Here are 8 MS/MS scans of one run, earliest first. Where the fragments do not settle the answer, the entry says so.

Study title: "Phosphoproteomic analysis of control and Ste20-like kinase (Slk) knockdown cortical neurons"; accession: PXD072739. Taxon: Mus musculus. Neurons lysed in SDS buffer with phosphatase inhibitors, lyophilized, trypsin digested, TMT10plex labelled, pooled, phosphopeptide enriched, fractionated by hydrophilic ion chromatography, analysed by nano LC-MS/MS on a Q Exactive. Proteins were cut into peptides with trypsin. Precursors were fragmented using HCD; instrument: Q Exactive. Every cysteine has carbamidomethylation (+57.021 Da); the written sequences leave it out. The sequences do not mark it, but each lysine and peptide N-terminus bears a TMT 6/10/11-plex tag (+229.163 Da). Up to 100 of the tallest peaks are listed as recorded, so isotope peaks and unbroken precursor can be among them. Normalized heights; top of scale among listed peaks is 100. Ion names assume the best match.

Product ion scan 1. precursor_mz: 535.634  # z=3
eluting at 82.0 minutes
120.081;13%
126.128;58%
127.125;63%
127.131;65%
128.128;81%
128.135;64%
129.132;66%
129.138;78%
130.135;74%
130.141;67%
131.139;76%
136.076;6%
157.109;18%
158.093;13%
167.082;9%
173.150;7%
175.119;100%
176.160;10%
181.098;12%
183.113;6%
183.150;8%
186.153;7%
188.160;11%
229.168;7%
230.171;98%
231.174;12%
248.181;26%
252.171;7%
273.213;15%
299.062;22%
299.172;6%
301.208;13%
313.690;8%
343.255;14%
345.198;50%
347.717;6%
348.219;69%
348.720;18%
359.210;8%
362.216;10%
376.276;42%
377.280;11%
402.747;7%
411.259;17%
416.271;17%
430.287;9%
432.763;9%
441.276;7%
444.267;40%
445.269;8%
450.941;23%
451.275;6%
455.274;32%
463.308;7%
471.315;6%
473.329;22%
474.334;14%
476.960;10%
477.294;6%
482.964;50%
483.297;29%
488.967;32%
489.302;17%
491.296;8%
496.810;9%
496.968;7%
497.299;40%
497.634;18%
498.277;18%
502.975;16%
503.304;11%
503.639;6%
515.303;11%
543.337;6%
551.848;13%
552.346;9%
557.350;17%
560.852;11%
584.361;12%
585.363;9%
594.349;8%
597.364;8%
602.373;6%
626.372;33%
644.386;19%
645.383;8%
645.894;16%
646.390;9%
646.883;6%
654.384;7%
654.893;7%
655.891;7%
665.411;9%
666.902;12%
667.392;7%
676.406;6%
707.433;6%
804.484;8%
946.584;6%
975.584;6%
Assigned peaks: [(126.13, "tag reporter"), (127.13, "tag reporter"), (127.13, "tag reporter"), (128.13, "tag reporter"), (128.14, "tag reporter"), (129.13, "tag reporter"), (129.14, "tag reporter"), (130.14, "tag reporter"), (130.14, "tag reporter"), (131.14, "tag reporter"), (157.11, "y1-H2O"), (158.09, "y1-NH3"), (175.12, "y1"), (230.17, "intact tag"), (231.17, "intact tag 13C"), (345.20, "b1"), (416.27, "a2"), (432.76, "y7-NH3^2"), (441.28, "y7^2"), (444.27, "b2"), (445.27, "b2 13C"), (496.81, "b7-H3PO4^2"), (497.30, "y4-H2O"), (498.28, "y4-NH3"), (502.98, "precursor-H3PO4^3"), (515.30, "y4"), (557.35, "b3"), (626.37, "b4-H3PO4"), (654.38, "y5-NH3"), (666.90, "b10-H3PO4^2"), (707.43, "internal PLRPSR")]
Peptide matches:
1. DVLS[Phospho]PLRPSRR (confidence 98%)
Observed mass: 1603.880 Da

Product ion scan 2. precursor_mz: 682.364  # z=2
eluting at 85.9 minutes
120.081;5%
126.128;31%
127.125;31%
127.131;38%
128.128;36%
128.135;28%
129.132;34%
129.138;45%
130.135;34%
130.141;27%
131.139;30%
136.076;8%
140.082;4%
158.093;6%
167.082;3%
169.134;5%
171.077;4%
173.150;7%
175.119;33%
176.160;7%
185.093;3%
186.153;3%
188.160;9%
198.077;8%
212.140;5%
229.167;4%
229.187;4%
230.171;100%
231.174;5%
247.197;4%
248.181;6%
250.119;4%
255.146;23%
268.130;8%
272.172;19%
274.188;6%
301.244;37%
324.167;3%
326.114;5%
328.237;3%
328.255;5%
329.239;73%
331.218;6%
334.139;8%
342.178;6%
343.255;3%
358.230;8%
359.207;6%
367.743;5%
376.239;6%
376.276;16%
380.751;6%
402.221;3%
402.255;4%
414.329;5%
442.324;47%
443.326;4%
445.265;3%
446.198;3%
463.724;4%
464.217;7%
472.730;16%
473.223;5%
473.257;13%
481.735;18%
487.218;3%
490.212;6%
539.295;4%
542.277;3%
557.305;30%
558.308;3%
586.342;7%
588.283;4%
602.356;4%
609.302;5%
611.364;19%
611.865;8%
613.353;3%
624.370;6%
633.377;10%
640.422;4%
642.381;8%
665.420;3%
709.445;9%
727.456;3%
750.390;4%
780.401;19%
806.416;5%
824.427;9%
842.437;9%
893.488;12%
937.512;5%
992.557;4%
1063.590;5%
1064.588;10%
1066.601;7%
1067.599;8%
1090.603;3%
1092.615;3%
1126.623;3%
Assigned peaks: [(126.13, "tag reporter"), (127.13, "tag reporter"), (127.13, "tag reporter"), (128.13, "tag reporter"), (128.14, "tag reporter"), (129.13, "tag reporter"), (129.14, "tag reporter"), (130.14, "tag reporter"), (130.14, "tag reporter"), (131.14, "tag reporter"), (158.09, "y1-NH3"), (175.12, "y1"), (230.17, "intact tag"), (231.17, "intact tag 13C"), (255.15, "y2-NH3"), (272.17, "y2"), (301.24, "a1"), (329.24, "b1"), (342.18, "y3-NH3"), (359.21, "y3"), (414.33, "a2"), (442.32, "b2"), (443.33, "b2 13C"), (539.30, "y5-H2O"), (557.31, "y5"), (558.31, "y5 13C"), (633.38, "precursor-H3PO4^2"), (640.42, "b4"), (709.45, "b5-H3PO4"), (824.43, "y8-H3PO4"), (937.51, "y9-H3PO4")]
Peptide matches:
1. VLPTS[Phospho]PTSPR (confidence 98%)
Observed mass: 1362.713 Da

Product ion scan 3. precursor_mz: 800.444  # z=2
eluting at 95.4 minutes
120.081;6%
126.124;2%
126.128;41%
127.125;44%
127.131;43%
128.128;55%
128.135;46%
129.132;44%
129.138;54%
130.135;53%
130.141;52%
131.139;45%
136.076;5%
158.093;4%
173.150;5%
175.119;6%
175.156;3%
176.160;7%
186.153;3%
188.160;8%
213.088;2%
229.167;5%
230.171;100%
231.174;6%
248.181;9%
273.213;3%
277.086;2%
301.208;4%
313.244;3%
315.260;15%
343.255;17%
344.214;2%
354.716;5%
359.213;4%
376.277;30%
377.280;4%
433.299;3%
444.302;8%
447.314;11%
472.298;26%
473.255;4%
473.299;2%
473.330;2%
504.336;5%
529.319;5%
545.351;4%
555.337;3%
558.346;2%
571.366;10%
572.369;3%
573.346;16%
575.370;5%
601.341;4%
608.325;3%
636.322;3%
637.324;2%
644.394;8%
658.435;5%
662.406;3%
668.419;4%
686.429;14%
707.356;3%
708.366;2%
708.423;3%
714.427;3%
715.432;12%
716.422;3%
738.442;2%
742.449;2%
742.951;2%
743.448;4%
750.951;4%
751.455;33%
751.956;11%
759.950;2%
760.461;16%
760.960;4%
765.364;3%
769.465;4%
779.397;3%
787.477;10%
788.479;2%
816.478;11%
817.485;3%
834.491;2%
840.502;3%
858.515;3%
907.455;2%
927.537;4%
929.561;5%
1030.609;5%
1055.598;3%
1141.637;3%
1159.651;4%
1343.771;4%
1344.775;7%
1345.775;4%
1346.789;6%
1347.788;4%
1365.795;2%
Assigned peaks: [(126.12, "tag reporter"), (126.13, "tag reporter"), (127.13, "tag reporter"), (127.13, "tag reporter"), (128.13, "tag reporter"), (128.14, "tag reporter"), (129.13, "tag reporter"), (129.14, "tag reporter"), (130.14, "tag reporter"), (130.14, "tag reporter"), (131.14, "tag reporter"), (230.17, "intact tag"), (231.17, "intact tag 13C"), (315.26, "a1"), (343.26, "b1"), (376.28, "y1"), (377.28, "y1 13C"), (444.30, "a2"), (447.31, "y2"), (472.30, "b2"), (473.30, "b2 13C"), (545.35, "a3"), (555.34, "b3-H2O"), (558.35, "y3-NH3"), (573.35, "b3"), (575.37, "y3"), (644.39, "y4-H3PO4"), (658.44, "a4"), (668.42, "b4-H2O"), (686.43, "b4"), (715.43, "y5-H3PO4"), (751.46, "precursor-H3PO4^2"), (751.96, "precursor-H3PO4^2 13C"), (769.47, "b5-H2O"), (787.48, "b5"), (788.48, "b5 13C"), (816.48, "y6-H3PO4"), (817.49, "y6-H3PO4 13C"), (840.50, "b6-H2O"), (858.52, "b6"), (927.54, "b7-H3PO4"), (929.56, "y7-H3PO4"), (1030.61, "y8-H3PO4"), (1055.60, "b8-H3PO4"), (1159.65, "y9-H3PO4")]
Peptide matches:
1. LETLTAS[Phospho]QAK (confidence 98%)
Observed mass: 1598.873 Da

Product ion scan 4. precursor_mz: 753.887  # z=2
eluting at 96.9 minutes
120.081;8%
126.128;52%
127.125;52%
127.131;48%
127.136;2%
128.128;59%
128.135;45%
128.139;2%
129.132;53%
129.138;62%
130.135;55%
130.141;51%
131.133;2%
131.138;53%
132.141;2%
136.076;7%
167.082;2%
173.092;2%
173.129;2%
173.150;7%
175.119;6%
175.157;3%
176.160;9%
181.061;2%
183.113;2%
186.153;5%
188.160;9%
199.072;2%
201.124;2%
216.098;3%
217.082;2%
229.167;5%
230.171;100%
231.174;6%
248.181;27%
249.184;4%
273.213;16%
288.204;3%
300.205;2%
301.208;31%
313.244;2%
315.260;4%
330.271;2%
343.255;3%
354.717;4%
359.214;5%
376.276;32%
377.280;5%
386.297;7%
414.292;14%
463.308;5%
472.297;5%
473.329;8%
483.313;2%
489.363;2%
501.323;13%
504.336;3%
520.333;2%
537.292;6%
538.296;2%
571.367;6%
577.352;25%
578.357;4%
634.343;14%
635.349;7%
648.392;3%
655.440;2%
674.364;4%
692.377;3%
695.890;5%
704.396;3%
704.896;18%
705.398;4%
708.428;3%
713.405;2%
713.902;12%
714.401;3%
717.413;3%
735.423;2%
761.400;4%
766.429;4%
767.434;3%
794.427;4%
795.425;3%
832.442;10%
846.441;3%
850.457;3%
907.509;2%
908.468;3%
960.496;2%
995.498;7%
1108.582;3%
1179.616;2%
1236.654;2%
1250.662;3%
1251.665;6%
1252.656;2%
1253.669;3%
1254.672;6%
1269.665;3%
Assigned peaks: [(120.08, "immonium F"), (126.13, "tag reporter"), (127.13, "tag reporter"), (127.13, "tag reporter"), (127.14, "tag reporter"), (128.13, "tag reporter"), (128.14, "tag reporter"), (128.14, "tag reporter"), (129.13, "tag reporter"), (129.14, "tag reporter"), (130.14, "tag reporter"), (130.14, "tag reporter"), (131.13, "tag reporter"), (131.14, "tag reporter"), (132.14, "tag reporter 13C"), (230.17, "intact tag"), (231.17, "intact tag 13C"), (273.21, "a1"), (301.21, "b1"), (376.28, "y1"), (377.28, "y1 13C"), (386.30, "a2"), (414.29, "b2"), (463.31, "y2"), (473.33, "a3"), (483.31, "b3-H2O"), (501.32, "b3"), (520.33, "y3"), (577.35, "y4"), (578.36, "y4 13C"), (648.39, "b4"), (674.36, "y5-H2O"), (692.38, "y5"), (704.90, "precursor-H3PO4^2"), (705.40, "precursor-H3PO4^2 13C"), (717.41, "b5-H3PO4"), (761.40, "y6-H3PO4"), (832.44, "b6-H3PO4"), (908.47, "y7-H3PO4"), (995.50, "y8-H3PO4"), (1108.58, "y9-H3PO4")]
Peptide matches:
1. ALSFS[Phospho]DGGSK (confidence 99%)
Observed mass: 1505.759 Da

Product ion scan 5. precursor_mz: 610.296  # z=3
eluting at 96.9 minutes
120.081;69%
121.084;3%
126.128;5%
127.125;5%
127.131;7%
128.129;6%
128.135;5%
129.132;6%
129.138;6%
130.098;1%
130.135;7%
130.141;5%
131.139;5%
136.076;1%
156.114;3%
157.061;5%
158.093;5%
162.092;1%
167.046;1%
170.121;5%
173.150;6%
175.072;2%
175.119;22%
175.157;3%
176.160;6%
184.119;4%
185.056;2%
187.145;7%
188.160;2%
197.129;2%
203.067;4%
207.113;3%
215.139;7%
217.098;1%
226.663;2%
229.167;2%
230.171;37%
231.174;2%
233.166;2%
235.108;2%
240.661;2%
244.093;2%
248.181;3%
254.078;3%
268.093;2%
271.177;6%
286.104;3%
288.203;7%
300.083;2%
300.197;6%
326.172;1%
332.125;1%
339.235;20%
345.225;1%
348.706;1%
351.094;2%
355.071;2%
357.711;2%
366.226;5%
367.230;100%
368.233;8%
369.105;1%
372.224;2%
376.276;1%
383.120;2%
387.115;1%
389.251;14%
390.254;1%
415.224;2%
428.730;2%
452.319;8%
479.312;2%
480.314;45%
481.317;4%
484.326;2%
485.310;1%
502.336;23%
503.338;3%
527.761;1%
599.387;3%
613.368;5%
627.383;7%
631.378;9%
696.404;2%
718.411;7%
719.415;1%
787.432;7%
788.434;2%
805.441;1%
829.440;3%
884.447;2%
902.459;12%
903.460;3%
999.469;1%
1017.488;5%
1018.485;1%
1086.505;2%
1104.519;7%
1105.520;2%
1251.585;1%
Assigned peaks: [(120.08, "immonium F"), (121.08, "immonium F 13C"), (126.13, "tag reporter"), (127.13, "tag reporter"), (127.13, "tag reporter"), (128.13, "tag reporter"), (128.14, "tag reporter"), (129.13, "tag reporter"), (129.14, "tag reporter"), (130.14, "tag reporter"), (130.14, "tag reporter"), (131.14, "tag reporter"), (158.09, "y1-NH3"), (175.07, "internal SD-CO"), (175.12, "y1"), (184.12, "b1^2"), (185.06, "internal SD-H2O"), (187.15, "internal LT-CO"), (197.13, "internal LT-H2O"), (203.07, "internal SD"), (207.11, "internal FS-CO"), (215.14, "internal LT"), (217.10, "internal FS-H2O"), (230.17, "intact tag"), (231.17, "intact tag 13C"), (235.11, "internal FS"), (240.66, "b2^2"), (271.18, "y2-NH3"), (288.20, "y2"), (339.24, "a1"), (348.71, "b4-H2O^2"), (357.71, "b4^2"), (367.23, "b1"), (368.23, "b1 13C"), (372.22, "y3-NH3"), (389.25, "y3"), (390.25, "y3 13C"), (415.22, "b5^2"), (452.32, "a2"), (480.31, "b2"), (481.32, "b2 13C"), (484.33, "y4-H2O"), (485.31, "y4-NH3"), (502.34, "y4"), (503.34, "y4 13C"), (599.39, "a3"), (613.37, "y5-H2O"), (627.38, "b3"), (631.38, "y5"), (696.40, "b4-H2O"), (718.41, "y6"), (719.42, "y6 13C"), (787.43, "y7-H3PO4"), (788.43, "y7-H3PO4 13C"), (829.44, "b5"), (902.46, "y8-H3PO4"), (903.46, "y8-H3PO4 13C"), (1017.49, "y9-H3PO4"), (1018.49, "y9-H3PO4 13C"), (1104.52, "y10-H3PO4"), (1105.52, "y10-H3PO4 13C"), (1251.59, "y11-H3PO4")]
Peptide matches:
1. HIFSDDS[Phospho]SELTIR (confidence 98%)
Observed mass: 1827.866 Da

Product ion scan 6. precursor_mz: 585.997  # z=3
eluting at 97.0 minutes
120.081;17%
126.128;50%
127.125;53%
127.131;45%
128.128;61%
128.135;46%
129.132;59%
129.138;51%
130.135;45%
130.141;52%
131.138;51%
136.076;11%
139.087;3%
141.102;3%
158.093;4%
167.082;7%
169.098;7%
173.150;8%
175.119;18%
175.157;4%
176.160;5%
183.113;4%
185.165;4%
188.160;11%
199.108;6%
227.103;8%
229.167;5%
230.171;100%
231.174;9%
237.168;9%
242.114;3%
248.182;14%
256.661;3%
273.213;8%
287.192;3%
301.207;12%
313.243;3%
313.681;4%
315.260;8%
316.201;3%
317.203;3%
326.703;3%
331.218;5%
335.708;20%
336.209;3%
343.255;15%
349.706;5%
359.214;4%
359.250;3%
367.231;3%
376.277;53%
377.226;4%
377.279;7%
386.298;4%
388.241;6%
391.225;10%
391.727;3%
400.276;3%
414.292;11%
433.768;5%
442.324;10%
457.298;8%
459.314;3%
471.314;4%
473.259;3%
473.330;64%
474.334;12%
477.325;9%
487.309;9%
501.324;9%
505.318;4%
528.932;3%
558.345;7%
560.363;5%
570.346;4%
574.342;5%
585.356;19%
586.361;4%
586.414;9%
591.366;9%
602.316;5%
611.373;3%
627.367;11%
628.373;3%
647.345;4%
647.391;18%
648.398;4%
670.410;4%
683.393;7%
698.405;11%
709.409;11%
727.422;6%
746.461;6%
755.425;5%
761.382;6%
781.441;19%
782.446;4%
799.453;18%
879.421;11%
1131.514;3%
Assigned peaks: [(126.13, "tag reporter"), (127.13, "tag reporter"), (127.13, "tag reporter"), (128.13, "tag reporter"), (128.14, "tag reporter"), (129.13, "tag reporter"), (129.14, "tag reporter"), (130.14, "tag reporter"), (130.14, "tag reporter"), (131.14, "tag reporter"), (230.17, "intact tag"), (231.17, "intact tag 13C"), (237.17, "y2^2"), (273.21, "a1"), (301.21, "b1"), (359.25, "y1-NH3"), (376.28, "y1"), (377.28, "y1 13C"), (386.30, "a2"), (414.29, "b2"), (473.33, "y2"), (474.33, "y2 13C"), (501.32, "b3"), (558.35, "b4"), (560.36, "y3"), (627.37, "b5-H3PO4"), (628.37, "b5-H3PO4 13C"), (647.39, "y4"), (648.40, "y4 13C"), (698.41, "b6-H3PO4"), (746.46, "y5"), (799.45, "b7-H3PO4"), (879.42, "b7-H2O")]
Peptide matches:
1. ALSGS[Phospho]ATLVSSPK (confidence 98%)
Observed mass: 1754.969 Da

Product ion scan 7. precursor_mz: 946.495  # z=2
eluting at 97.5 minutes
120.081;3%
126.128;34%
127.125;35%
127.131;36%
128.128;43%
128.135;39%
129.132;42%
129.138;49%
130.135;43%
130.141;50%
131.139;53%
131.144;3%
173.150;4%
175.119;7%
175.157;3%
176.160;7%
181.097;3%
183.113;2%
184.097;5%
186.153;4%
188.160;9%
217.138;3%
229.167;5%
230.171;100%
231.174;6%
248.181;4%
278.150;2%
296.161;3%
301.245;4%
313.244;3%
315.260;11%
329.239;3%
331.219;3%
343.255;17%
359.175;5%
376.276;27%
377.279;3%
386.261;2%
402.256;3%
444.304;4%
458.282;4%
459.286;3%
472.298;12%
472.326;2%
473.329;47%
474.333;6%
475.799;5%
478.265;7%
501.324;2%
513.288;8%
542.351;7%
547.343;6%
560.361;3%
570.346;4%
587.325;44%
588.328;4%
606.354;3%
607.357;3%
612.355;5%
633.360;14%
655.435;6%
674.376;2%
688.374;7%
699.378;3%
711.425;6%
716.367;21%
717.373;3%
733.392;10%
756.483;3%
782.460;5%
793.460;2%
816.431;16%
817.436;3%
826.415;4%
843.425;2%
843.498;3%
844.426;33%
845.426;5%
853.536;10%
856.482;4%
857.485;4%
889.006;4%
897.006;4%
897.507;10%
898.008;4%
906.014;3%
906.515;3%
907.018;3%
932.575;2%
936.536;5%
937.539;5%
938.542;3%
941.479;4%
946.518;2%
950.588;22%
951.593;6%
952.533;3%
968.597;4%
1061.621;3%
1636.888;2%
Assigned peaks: [(126.13, "tag reporter"), (127.13, "tag reporter"), (127.13, "tag reporter"), (128.13, "tag reporter"), (128.14, "tag reporter"), (129.13, "tag reporter"), (129.14, "tag reporter"), (130.14, "tag reporter"), (130.14, "tag reporter"), (131.14, "tag reporter"), (131.14, "tag reporter"), (230.17, "intact tag"), (231.17, "intact tag 13C"), (278.15, "internal PPT-H2O"), (296.16, "internal PPT"), (315.26, "a1"), (343.26, "b1"), (376.28, "y1"), (377.28, "y1 13C"), (444.30, "a2"), (472.30, "b2"), (473.33, "y2"), (474.33, "y2 13C"), (475.80, "y7-H3PO4^2"), (542.35, "y3-H3PO4"), (587.33, "b3"), (588.33, "b3 13C"), (655.44, "y4-H3PO4"), (688.37, "a4"), (716.37, "b4"), (717.37, "b4 13C"), (756.48, "y5-H3PO4"), (816.43, "a5"), (817.44, "a5 13C"), (826.42, "b5-H2O"), (844.43, "b5"), (845.43, "b5 13C"), (853.54, "y6-H3PO4"), (897.51, "precursor-H3PO4^2"), (898.01, "precursor-H3PO4^2 13C"), (941.48, "b6"), (950.59, "y7-H3PO4"), (951.59, "y7-H3PO4 13C")]
Peptide matches:
1. LEDEQPPTLS[Phospho]PK (confidence 75%)
2. LEDEQPPT[Phospho]LSPK (confidence 25%)
Positional isomers that this scan does not fully resolve.
Observed mass: 1890.975 Da

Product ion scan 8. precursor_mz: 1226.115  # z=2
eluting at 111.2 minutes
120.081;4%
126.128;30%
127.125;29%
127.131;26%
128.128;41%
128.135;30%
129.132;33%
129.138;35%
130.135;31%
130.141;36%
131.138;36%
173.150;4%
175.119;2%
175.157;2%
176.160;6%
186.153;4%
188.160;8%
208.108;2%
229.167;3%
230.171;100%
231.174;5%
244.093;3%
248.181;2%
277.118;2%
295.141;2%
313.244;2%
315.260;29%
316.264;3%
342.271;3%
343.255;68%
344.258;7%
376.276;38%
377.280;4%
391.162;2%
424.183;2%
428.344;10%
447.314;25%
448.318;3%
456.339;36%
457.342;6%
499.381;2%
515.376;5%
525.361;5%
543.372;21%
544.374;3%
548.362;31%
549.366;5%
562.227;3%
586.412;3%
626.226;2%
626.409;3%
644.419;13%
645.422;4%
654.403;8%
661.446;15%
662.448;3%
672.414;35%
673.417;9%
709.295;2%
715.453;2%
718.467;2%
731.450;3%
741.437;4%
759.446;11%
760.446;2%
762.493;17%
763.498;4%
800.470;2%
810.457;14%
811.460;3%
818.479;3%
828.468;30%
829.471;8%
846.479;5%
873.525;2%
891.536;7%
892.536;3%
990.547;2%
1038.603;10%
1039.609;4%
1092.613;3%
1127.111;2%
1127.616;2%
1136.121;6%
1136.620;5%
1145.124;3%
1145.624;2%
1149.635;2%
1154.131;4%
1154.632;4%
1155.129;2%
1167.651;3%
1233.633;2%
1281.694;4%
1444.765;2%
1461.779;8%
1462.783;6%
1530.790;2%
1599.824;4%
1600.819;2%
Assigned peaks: [(120.08, "immonium F"), (126.13, "tag reporter"), (127.13, "tag reporter"), (127.13, "tag reporter"), (128.13, "tag reporter"), (128.14, "tag reporter"), (129.13, "tag reporter"), (129.14, "tag reporter"), (130.14, "tag reporter"), (130.14, "tag reporter"), (131.14, "tag reporter"), (230.17, "intact tag"), (231.17, "intact tag 13C"), (244.09, "internal NE"), (277.12, "internal EF"), (315.26, "a1"), (316.26, "a1 13C"), (343.26, "b1"), (344.26, "b1 13C"), (376.28, "y1"), (377.28, "y1 13C"), (391.16, "internal NEF"), (428.34, "a2"), (447.31, "y2"), (448.32, "y2 13C"), (456.34, "b2"), (457.34, "b2 13C"), (515.38, "a3"), (525.36, "b3-H2O"), (543.37, "b3"), (544.37, "b3 13C"), (548.36, "y3"), (549.37, "y3 13C"), (644.42, "y4-NH3"), (645.42, "y4-NH3 13C"), (654.40, "b4-H2O"), (661.45, "y4"), (662.45, "y4 13C"), (672.41, "b4"), (673.42, "b4 13C"), (731.45, "a5"), (741.44, "b5-H2O"), (759.45, "b5"), (760.45, "b5 13C"), (762.49, "y5"), (763.50, "y5 13C"), (828.47, "b6-H3PO4"), (829.47, "b6-H3PO4 13C"), (873.53, "y6-H2O"), (891.54, "y6"), (892.54, "y6 13C"), (1038.60, "y7"), (1039.61, "y7 13C"), (1149.64, "y8-H2O"), (1167.65, "y8"), (1281.69, "y9"), (1461.78, "y11-CH4SO"), (1462.78, "y11-CH4SO 13C")]
Peptide matches:
1. LISESS[Phospho]PM[Oxidation]NEFETLTAK (confidence 98%)
Observed mass: 2450.215 Da